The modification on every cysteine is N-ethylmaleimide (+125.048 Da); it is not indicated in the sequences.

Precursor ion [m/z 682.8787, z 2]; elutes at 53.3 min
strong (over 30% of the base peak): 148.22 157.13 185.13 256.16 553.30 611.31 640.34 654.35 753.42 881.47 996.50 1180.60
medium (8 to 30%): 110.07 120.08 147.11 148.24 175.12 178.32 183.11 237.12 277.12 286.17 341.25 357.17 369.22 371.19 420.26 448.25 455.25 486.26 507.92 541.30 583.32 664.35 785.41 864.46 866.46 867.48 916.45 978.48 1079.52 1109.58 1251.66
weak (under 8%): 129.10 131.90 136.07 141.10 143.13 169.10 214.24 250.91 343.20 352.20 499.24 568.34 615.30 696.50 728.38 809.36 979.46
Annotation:
175.12	y1 +R
369.22	y3 +PP
553.30	y5 +PS
640.34	y6 +S
753.42	y7 +L
881.47	y8 +Q
996.50	y9 +D
1109.58	y10 +I
1251.66	y12 +AA
185.13	b2 +IA
256.16	b3 +A
352.20	y3-NH3
978.48	y9-H2O
157.13	a2
357.17	internal-IDQ
Match: IAAIDQLSPSPPR, 0.99
PTMs: none
Chemical formula: C60H101N17O19
Theoretical neutral mass: 1363.7460 Da
Precursor error: -2.3 ppm
Backbone bonds with an ion: 10 of 12

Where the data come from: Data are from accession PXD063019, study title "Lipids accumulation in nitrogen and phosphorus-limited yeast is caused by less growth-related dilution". Organisms in this study: Yarrowia lipolytica and Rhodotorula toruloides. Sample conditions: strain: IFO0880; material: cells; method: label-free data-dependent acquisition, Orbitrap Fusion Lumos. The sample was digested using trypsin. Fragmentation = HCD.